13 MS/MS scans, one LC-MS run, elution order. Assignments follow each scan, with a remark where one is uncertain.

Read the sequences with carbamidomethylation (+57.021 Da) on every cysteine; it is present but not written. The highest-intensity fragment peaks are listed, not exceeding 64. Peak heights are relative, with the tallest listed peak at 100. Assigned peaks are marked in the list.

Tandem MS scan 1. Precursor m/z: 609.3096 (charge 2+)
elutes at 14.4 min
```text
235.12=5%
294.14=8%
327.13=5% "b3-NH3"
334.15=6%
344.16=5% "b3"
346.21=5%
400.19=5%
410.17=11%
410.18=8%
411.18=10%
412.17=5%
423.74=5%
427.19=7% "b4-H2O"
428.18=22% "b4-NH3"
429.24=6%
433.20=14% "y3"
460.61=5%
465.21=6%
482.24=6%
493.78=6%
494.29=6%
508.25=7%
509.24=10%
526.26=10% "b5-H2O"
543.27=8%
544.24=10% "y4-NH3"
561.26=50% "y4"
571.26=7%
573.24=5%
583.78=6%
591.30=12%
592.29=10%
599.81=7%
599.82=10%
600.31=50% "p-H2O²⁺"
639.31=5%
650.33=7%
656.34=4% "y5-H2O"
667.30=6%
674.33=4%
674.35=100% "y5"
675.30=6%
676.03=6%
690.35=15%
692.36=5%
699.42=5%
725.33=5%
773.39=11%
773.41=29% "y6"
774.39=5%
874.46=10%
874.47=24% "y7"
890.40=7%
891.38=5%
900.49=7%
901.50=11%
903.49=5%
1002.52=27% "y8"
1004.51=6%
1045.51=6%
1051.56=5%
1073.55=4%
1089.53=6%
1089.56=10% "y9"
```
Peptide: QSQTVLQEER [99%]
Theoretical neutral mass: 1216.6048 Da; Bond coverage: 7 of 9; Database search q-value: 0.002; Residues whose order the peaks leave open: E8-R10

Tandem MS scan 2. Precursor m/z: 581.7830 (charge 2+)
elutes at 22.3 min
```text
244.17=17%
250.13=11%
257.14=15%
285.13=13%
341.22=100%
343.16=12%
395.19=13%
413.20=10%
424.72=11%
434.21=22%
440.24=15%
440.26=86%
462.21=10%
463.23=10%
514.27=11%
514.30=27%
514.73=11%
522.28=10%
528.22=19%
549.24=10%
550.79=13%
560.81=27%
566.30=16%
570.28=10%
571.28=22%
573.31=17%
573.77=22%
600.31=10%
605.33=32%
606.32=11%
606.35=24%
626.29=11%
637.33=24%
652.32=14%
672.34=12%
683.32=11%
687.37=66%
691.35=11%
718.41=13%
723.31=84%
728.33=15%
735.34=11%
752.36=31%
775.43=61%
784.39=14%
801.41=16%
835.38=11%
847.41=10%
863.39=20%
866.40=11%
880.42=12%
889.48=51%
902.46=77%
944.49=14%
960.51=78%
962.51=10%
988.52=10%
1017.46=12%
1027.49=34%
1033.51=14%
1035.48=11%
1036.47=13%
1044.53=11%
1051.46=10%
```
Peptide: no confident match
A peptide near this m/z would explain some peaks: TTANGIYTPPK [z=2] - 244.17 is y2; 341.22 is y3; 605.33 is y5; 718.41 is y6; 775.43 is y7; 889.48 is y8

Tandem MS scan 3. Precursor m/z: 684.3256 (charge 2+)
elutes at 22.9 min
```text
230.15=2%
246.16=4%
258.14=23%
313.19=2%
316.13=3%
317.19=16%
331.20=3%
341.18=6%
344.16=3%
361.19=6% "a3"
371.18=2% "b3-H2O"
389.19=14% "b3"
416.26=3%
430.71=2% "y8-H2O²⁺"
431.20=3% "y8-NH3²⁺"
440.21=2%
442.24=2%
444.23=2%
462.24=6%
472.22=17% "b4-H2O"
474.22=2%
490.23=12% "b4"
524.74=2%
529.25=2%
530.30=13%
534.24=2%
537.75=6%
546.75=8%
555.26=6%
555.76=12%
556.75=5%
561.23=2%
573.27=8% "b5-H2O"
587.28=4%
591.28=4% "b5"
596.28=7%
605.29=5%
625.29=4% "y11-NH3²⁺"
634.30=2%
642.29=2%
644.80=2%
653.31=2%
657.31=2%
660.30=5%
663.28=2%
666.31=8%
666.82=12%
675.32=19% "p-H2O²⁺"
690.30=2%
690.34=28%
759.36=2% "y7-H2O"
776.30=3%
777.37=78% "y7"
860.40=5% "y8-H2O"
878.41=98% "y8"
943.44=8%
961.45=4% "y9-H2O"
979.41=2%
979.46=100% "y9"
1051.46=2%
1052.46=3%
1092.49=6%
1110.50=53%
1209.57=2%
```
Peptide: TWTTTGAMNTQR [55%]

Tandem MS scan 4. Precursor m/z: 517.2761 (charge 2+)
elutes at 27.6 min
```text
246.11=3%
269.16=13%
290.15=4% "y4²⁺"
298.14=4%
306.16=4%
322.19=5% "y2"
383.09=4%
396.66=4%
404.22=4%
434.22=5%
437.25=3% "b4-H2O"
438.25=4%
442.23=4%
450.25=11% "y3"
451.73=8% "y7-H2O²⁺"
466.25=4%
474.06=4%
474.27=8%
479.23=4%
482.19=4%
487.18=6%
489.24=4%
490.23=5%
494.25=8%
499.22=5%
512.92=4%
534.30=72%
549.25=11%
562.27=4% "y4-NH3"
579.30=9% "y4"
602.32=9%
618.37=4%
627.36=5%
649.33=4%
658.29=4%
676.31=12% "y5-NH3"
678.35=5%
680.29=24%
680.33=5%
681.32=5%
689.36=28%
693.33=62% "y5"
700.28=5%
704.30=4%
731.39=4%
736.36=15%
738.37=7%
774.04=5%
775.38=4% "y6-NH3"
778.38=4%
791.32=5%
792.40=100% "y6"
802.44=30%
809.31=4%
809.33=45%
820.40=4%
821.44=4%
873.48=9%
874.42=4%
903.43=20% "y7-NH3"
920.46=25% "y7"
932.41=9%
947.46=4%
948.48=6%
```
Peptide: IQVNEQFR [95%]
Theoretical neutral mass: 1032.5352 Da; Bond coverage: 6 of 7; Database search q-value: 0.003; Residues whose order the peaks leave open: F7-R8

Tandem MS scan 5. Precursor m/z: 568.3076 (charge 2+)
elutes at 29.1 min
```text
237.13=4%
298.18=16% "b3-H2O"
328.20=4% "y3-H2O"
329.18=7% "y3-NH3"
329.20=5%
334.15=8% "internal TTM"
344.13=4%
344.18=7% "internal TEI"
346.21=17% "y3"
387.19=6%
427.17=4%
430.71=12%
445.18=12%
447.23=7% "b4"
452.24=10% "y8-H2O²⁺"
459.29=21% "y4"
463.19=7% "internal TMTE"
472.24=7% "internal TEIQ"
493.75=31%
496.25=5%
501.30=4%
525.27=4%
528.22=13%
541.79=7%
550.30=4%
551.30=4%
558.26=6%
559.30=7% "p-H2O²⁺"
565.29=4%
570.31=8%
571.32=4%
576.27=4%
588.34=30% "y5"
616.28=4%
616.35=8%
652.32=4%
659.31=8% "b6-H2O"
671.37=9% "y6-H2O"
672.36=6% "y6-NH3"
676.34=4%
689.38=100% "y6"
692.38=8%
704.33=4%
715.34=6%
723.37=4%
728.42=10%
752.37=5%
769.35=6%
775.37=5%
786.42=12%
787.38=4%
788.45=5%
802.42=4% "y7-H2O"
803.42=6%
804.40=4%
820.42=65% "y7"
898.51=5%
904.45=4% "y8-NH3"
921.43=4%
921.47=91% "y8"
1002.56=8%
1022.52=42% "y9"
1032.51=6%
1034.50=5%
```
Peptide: LTTMTEIQAK [99%]
Theoretical neutral mass: 1134.5955 Da; Bond coverage: 7 of 9; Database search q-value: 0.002; Residues whose order the peaks leave open: Q8-K10

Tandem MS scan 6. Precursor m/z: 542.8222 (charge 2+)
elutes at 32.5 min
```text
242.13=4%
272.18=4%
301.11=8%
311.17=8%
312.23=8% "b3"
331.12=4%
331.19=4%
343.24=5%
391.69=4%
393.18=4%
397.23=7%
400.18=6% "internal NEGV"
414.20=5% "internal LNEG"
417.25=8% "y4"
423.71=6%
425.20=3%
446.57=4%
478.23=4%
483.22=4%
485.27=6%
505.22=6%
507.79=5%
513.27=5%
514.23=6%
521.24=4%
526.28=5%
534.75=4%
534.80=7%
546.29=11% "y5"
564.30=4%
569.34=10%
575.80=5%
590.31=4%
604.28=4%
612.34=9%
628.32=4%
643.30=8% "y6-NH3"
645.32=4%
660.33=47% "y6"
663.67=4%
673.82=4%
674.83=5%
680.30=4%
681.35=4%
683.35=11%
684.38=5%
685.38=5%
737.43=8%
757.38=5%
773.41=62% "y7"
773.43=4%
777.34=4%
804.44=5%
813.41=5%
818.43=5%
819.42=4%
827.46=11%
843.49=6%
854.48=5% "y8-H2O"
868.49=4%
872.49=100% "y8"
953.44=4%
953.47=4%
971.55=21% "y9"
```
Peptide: IVVLNEGVNK [98%]
Theoretical neutral mass: 1083.6288 Da; Bond coverage: 6 of 9; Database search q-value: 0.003; Residues whose order the peaks leave open: G7-K10

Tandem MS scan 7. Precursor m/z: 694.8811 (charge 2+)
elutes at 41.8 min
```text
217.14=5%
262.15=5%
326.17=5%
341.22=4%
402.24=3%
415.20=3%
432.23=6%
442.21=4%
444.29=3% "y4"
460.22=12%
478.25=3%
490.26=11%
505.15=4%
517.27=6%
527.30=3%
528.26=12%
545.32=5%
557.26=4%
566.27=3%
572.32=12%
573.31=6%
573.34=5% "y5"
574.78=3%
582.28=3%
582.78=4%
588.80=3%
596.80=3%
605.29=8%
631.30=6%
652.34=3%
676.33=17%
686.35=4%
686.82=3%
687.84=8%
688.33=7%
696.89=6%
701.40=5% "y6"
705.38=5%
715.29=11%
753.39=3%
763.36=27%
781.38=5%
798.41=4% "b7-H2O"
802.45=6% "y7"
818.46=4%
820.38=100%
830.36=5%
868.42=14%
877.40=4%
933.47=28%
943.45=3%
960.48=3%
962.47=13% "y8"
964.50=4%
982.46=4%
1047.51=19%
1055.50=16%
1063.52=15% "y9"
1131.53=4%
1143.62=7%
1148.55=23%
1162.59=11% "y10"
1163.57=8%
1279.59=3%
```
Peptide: LIVTCTQEGVIR [90%]
Theoretical neutral mass: 1387.7493 Da; Bond coverage: 7 of 11; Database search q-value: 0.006; Residues whose order the peaks leave open: G9-R12

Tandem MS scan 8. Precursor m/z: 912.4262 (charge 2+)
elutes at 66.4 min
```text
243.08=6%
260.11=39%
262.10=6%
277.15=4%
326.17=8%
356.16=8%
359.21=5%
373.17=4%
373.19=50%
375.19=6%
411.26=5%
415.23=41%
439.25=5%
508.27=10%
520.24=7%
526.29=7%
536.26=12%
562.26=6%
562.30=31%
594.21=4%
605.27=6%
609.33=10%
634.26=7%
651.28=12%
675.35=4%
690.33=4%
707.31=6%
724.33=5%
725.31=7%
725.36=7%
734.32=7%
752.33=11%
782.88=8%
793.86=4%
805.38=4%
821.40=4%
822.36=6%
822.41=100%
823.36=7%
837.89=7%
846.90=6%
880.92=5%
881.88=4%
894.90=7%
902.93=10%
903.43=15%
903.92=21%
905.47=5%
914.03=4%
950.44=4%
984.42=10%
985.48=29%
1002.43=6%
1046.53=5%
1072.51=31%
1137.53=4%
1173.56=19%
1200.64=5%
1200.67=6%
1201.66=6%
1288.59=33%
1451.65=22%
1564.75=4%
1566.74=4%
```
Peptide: unassigned

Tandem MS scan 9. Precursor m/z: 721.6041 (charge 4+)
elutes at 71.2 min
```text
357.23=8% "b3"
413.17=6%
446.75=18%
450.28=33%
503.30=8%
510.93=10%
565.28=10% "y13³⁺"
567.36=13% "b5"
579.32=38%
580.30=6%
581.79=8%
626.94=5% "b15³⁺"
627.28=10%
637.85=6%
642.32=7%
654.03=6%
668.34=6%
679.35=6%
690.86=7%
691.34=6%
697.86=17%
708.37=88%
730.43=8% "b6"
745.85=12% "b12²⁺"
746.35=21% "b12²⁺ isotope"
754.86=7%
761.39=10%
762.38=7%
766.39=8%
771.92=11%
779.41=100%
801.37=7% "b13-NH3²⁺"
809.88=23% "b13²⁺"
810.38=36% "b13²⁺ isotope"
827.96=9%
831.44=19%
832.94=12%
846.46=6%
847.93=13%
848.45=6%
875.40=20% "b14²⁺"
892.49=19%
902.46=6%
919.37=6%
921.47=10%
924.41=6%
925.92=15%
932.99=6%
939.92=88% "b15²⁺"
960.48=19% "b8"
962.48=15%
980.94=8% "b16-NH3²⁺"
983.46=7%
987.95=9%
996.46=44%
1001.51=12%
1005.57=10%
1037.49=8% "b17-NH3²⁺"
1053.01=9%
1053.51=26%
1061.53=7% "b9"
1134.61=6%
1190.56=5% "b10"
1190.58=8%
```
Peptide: TVRPIYDDTEYHQMEVLAEDFRR [90%]
Theoretical neutral mass: 2882.3657 Da; Bond coverage: 10 of 22; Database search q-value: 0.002; Residues whose order the peaks leave open: T1-R3, P4-I5, Y11-H12, V16-R23

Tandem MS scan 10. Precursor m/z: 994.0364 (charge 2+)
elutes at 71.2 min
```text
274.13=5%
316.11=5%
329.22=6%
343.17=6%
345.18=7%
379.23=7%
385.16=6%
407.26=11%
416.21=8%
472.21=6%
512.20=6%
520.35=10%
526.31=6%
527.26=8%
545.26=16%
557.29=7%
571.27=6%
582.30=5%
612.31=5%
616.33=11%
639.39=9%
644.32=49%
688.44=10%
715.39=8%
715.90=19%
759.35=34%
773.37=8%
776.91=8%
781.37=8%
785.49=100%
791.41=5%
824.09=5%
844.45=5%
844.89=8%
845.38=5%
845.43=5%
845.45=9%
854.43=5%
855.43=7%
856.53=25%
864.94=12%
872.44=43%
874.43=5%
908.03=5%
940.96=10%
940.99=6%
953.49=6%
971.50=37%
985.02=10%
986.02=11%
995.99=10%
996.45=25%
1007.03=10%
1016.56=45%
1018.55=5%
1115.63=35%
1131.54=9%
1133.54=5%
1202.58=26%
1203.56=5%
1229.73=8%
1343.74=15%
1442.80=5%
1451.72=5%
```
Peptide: unidentified

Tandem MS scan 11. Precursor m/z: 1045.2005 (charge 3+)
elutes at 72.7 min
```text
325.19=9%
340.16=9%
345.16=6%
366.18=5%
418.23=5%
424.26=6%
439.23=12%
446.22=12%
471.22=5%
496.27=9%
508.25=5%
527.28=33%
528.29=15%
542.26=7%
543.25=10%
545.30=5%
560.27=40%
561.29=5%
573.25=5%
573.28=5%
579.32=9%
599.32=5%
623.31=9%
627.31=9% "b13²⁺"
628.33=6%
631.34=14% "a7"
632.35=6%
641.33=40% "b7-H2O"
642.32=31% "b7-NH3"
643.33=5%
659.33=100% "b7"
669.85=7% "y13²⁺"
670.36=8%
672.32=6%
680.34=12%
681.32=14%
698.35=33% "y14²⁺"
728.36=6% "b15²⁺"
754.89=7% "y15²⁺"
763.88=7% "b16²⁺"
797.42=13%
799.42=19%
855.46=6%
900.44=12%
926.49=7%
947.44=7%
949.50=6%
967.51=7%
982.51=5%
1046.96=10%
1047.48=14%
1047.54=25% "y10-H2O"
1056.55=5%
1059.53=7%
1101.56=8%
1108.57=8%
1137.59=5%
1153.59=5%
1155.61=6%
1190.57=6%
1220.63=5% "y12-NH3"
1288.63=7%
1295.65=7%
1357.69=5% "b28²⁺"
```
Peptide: TEAKATGETHVAGTTAVIGTTATTVEKSASSR [50%]

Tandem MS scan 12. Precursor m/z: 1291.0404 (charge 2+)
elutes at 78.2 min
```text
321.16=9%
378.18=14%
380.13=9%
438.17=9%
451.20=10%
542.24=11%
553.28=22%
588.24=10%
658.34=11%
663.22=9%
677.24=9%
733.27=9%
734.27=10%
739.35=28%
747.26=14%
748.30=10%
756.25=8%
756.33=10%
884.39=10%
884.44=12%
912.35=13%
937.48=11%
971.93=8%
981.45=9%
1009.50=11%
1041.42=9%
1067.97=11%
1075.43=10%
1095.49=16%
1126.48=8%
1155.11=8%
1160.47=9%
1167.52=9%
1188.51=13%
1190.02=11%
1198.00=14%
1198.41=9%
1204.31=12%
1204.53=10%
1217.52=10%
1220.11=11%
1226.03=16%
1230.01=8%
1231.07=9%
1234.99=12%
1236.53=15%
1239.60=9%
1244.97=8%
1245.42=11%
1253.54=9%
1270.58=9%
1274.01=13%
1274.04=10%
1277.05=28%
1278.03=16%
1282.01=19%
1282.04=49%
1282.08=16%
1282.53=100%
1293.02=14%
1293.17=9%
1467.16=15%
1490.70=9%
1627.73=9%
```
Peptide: no confident match

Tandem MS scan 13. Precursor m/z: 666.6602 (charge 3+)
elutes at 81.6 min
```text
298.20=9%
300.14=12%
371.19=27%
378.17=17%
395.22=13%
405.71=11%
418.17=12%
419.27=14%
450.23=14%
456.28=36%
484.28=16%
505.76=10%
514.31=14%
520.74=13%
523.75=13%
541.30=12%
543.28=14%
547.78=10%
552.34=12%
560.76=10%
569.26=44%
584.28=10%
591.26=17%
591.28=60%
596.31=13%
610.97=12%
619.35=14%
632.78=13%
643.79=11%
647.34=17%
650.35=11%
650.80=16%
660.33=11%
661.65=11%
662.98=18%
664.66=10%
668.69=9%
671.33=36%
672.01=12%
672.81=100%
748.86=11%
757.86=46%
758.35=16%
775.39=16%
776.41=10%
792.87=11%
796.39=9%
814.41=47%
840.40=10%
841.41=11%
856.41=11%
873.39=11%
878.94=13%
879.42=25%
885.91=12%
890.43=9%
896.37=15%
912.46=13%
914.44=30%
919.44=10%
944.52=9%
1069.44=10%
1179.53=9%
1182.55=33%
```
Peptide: no reliable match

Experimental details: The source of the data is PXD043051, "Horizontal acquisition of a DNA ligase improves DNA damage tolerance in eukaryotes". The sample derives from Adineta vaga. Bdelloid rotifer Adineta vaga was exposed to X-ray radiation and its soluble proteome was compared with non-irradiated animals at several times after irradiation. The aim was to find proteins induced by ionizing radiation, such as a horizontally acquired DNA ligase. Experimental condition: material: whole animal soluble protein extract. For digestion, trypsin was used. Analysis was carried out on timsTOF Pro.